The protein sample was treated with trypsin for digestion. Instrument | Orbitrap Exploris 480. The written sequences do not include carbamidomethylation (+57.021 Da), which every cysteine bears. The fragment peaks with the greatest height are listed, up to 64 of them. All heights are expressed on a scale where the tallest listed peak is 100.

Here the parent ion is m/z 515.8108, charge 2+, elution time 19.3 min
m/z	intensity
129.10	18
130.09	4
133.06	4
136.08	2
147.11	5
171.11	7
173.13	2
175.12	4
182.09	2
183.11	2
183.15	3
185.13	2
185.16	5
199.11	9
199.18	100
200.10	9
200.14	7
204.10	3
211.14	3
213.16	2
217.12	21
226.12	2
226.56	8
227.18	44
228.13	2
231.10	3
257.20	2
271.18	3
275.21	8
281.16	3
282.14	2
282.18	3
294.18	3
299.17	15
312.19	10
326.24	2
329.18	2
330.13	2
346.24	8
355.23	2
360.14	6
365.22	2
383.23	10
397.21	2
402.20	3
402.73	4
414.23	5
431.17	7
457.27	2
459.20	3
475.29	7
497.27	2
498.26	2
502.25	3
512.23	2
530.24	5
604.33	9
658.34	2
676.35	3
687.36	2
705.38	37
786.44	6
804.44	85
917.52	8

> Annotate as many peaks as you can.
147.11 [y1 +K], 275.21 [y2 +K], 346.24 [y3 +A], 475.29 [y4 +E], 604.33 [y5 +E], 705.38 [y6 +T], 804.44 [y7 +V], 402.73 [y7++], 917.52 [y8 +I], 227.18 [b2 +LI], 326.24 [b3 +V], 129.10 [y1-H2O], 130.09 [y1-NH3], 257.20 [y2-H2O], 457.27 [y4-H2O], 687.36 [y6-H2O], 786.44 [y7-H2O], 199.18 [a2], 185.16 [int IV-CO], 200.14 [int AK], 213.16 [int IV], 231.10 [int TE], 329.18 [int EAK], 330.13 [int EEA], 360.14 [int TEE], 431.17 [int TEEA]

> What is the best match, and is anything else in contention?
LIVTEEAKK
Probability correct: 99%

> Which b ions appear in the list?
b2 and b3.